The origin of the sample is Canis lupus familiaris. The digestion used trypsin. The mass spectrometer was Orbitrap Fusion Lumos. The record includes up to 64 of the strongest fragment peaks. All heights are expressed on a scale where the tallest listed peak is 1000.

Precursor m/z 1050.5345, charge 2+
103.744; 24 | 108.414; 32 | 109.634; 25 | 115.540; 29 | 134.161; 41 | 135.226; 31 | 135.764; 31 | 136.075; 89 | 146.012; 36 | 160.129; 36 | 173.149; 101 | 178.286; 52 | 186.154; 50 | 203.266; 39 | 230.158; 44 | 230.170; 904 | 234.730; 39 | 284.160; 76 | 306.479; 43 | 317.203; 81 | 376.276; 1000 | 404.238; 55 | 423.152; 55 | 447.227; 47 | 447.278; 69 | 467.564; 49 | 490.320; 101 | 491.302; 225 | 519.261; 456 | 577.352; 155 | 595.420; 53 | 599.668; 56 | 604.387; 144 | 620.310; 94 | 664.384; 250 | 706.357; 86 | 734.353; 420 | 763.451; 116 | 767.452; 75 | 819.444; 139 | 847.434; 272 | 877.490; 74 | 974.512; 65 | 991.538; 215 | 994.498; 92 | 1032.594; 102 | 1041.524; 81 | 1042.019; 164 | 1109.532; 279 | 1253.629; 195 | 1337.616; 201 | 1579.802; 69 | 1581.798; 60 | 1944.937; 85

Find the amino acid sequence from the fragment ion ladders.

The precursor sits at m/z 1050.5345 with charge 2+, so the neutral mass is 2099.054 Da.

y series, read from the C-terminus, starting from water plus a proton (19.018):
y1 376.276: +357.258 = K(+229.16)
y2 490.320: +114.044 = N
y3 577.352: +87.032 = S
y4 664.384: +87.032 = S
y5 763.451: +99.067 = V
y6 877.490: +114.039 = N
y7 991.538: +114.048 = N
y9 1253.629: +262.091 = a gap (could be D + F, or M + M, in either order)
y ion 1581.798: +328.169 = residues left unassigned
Difference between MH+ and the last y ion: 518.26 = a gap (could be C + W, after taking off the terminal +229.16, in either order)

Starting from a proton (1.007), the b series reads from the N-terminus:
b1 317.203: +316.196 = S with the terminal +229.16
b2 404.238: +87.035 = S
b3 519.261: +115.023 = D
b4 620.310: +101.049 = T
b5 734.353: +114.043 = N
b6 847.434: +113.081 = L/I
b7 994.498: +147.064 = F
b8 1109.532: +115.034 = D
b10 1337.616: +228.084 = a gap (could be M + P, or N + N, in either order)

This spectrum was matched to (tmt)-SSDTNIFDNNVSSNK(tmt), which has a computed mass of 2099.054 Da. The ladders do not distinguish L from I.

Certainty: 0.99
Fragment matches:
y1: 376.276
y2: 490.320
y3: 577.352
y4: 664.384
y5: 763.451
y6: 877.490
y7: 991.538
y9: 1253.629
y12: 1581.798
b1: 317.203
b2: 404.238
b3: 519.261
b4: 620.310
b5: 734.353
b6: 847.434
b7: 994.498
b8: 1109.532
b10: 1337.616
y7-NH3: 974.512
a5: 706.357
a6: 819.444
precursor-H2O++: 1041.524
precursor-NH3++: 1042.019
cleaved tag: 230.170